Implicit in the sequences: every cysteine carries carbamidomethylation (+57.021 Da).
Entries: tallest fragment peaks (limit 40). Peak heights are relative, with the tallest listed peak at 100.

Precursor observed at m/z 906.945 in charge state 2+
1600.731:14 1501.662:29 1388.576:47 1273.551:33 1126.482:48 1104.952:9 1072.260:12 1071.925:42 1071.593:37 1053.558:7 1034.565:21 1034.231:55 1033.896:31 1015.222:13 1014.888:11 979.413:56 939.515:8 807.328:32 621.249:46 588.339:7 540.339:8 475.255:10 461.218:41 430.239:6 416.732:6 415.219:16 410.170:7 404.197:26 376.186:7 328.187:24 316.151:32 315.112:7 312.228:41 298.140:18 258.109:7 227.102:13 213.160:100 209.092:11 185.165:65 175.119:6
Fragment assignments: y3 404.197; y4 461.218; y5 621.249; y6 807.328; y8 979.413; y9 1126.482; y10 1273.551; y11 1388.576; y12 1501.662; y13 1600.731; b2 213.160; b3 312.228; b5 540.339; a2 185.165; internal-CGP 315.112; internal-VLD 328.187; internal-LDF 376.186; internal-DFF 410.170; internal-VLDF 475.255
Proposed peptide: LVVLDFFATWCGPCK [0.99]
Modified residues: only the fixed ones
Formula: C85H125N19O21S2
Theoretical neutral mass: 1811.8739 Da
Intensity explained: 64%
Bond coverage: 10 of 14
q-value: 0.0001
Protein's organism: Drosophila melanogaster
Measured neutral mass: 1811.875 Da

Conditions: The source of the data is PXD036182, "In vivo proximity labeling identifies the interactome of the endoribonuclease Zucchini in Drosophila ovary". This one is from Drosophila melanogaster. TurboID proximity labeling in Drosophila ovaries was used to map the proximal proteome of the piRNA biogenesis endoribonuclease Zucchini (Zuc). Biotinylated peptides from ovaries expressing Zuc-TurboID were compared with a control TurboID construct, here a nuclear export signal (NES) TurboID. Sample details: material: ovary; genotype: transgenic Zucchini-TurboID; treatment: bait: Zucchini-TurboID; extract: streptavidin-enriched biotinylated peptides. The proteins had been digested by trypsin. Data were collected with HCD fragmentation on Orbitrap Eclipse.